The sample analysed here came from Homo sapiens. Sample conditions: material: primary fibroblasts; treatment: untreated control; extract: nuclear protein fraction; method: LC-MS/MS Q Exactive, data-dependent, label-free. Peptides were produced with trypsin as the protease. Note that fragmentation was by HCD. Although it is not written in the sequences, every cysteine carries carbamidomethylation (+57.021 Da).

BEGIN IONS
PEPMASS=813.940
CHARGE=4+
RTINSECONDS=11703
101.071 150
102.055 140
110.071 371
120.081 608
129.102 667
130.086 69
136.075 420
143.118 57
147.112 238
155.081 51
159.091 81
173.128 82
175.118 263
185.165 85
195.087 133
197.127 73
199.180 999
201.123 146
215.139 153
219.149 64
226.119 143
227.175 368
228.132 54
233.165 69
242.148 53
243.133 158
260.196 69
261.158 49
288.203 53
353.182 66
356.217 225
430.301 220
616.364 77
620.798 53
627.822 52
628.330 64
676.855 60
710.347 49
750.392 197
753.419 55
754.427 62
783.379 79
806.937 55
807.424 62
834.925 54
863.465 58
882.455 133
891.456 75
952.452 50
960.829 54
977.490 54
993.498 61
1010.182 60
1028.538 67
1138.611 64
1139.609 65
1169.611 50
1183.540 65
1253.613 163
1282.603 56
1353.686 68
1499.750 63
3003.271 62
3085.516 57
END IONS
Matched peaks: {"147.11": "y1 +K", "260.20": "y2 +L", "430.30": "y4 +GL", "616.36": "y6 +AD", "753.42": "y7 +H", "882.46": "y8 +E", "1138.61": "y10 +KQ", "676.86": "y12(2+) +VD", "1499.75": "y13 +F", "750.39": "y13(2+)", "806.94": "y14(2+) +I", "863.47": "y15(2+) +I", "1028.54": "y19(2+)", "227.18": "b2 +LL", "356.22": "b3 +E", "129.10": "y1-18", "130.09": "y1-17", "993.50": "y9-17", "199.18": "a2", "195.09": "int. GH", "215.14": "int. LE-28", "233.17": "int. IF-28", "243.13": "int. LE", "261.16": "int. IF", "101.07": "imm. Q", "102.06": "imm. E", "110.07": "imm. H", "120.08": "imm. F", "136.08": "imm. Y", "754.43": "y7 13C", "1139.61": "y10 13C"}
Proposed peptides:
* LLELLGHYQESGSVIIFVDKQEHADGLLK with an M+1 precursor [0.90]
Modified residues: none
Calculated mass: 3250.7238 Da
Intensity explained: 71%
Protein match: Probable ATP-dependent RNA helicase DDX46 (DDX46, Q7L014)
Species: Homo sapiens
Precursor neutral mass: 3251.731 Da (M+1 peak)
Residues whose order the peaks leave open: L4-E10, S11-V14, V18-D19, K20-Q21, A24-D25, G26-L27